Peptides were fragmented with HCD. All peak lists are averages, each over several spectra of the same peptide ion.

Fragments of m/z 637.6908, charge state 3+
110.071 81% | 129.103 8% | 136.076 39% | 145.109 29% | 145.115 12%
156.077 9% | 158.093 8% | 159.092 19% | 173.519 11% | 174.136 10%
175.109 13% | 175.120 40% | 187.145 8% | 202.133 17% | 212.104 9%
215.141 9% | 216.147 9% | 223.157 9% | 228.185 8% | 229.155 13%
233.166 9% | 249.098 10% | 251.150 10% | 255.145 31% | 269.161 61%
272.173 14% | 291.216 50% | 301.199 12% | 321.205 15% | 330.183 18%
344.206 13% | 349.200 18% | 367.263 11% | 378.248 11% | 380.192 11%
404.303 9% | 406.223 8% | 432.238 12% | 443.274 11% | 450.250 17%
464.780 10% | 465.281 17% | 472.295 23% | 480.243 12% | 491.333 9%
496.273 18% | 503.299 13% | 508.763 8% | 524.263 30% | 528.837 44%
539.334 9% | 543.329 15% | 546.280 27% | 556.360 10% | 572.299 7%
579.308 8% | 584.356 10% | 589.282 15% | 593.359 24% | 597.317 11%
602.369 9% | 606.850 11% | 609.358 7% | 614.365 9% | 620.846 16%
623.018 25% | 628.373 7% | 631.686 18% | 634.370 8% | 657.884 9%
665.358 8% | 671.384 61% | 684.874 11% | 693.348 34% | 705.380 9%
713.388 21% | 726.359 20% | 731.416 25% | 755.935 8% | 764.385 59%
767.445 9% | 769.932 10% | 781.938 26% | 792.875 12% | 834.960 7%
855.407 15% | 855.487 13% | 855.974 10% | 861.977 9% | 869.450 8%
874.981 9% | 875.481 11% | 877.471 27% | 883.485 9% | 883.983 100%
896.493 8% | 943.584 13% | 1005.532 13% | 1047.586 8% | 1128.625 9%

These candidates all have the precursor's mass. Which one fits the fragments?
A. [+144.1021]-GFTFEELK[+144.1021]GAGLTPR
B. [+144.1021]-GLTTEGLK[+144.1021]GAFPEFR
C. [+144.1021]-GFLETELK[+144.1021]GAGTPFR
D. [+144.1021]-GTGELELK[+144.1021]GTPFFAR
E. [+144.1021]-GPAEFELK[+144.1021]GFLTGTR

A. In terms of matched b and y ions, the counts are 23 for A, 3 for B, 6 for C, 3 for D and 4 for E.

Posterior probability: 0.99
Peaks accounted for:
145.109: whole tag
158.093: y1-NH3
174.136: a1
175.120: y1
202.133: b1
255.145: y2-NH3
272.173: y2
321.205: a2
349.200: b2
432.238: b3-H2O
450.250: b3
472.295: y8++
528.837: y9++
543.329: y5
579.308: b4-H2O
584.356: y10-H2O++
593.359: y10++
597.317: b4
614.365: y6
620.846: b8++
631.686: p-H2O+++
657.884: y11++
671.384: y7
684.874: b10++
713.388: b11++
726.359: b5
731.416: y12++
769.932: b12++
781.938: y13++
855.407: b6
855.487: y14++
855.974: y14++ isotope
943.584: y8